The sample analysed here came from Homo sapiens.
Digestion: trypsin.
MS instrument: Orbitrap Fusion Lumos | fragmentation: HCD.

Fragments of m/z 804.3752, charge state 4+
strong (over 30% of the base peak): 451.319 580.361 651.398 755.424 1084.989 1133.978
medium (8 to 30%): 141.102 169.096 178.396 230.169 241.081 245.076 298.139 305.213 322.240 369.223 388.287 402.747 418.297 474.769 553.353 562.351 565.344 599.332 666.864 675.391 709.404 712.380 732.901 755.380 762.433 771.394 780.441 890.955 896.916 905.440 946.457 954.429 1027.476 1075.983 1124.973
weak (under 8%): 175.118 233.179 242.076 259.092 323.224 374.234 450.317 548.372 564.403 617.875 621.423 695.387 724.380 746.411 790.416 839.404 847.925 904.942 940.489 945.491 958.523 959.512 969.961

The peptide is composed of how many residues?
Length: 19 residues.

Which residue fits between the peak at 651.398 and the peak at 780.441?
The peaks are 129.043 apart, matching glutamate (E) with residue mass 129.043.

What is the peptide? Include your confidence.
[TMTpro]-K[TMTpro]WS[Phospho]LEDDDDDEDDPAEAEK[TMTpro] (firm)

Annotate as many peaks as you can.
y1: 451.319
y2: 580.361
y3: 651.398
y4: 780.441
y6++: 474.769
b5++: 666.864
b6++: 724.380
b8++: 839.404
b9++: 896.916
b10++: 954.429
b13++: 1133.978
y2-H2O: 562.351
y4-H2O: 762.433
b4-H3PO4++: 553.353
b5-H3PO4++: 617.875
b6-H3PO4++: 675.391
b7-H3PO4++: 732.901
b8-H3PO4++: 790.416
b9-H3PO4++: 847.925
b10-H3PO4++: 905.440
b11-H3PO4++: 969.961
b12-H3PO4++: 1027.476
b13-H3PO4++: 1084.989
b13-H2O++: 1124.973
PA-CO internal: 141.102
PA internal: 169.096
ED internal: 245.076
PAE internal: 298.139
cleaved tag: 305.213

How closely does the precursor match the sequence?
Calculated m/z 804.3747 implies an error of +0.6 ppm.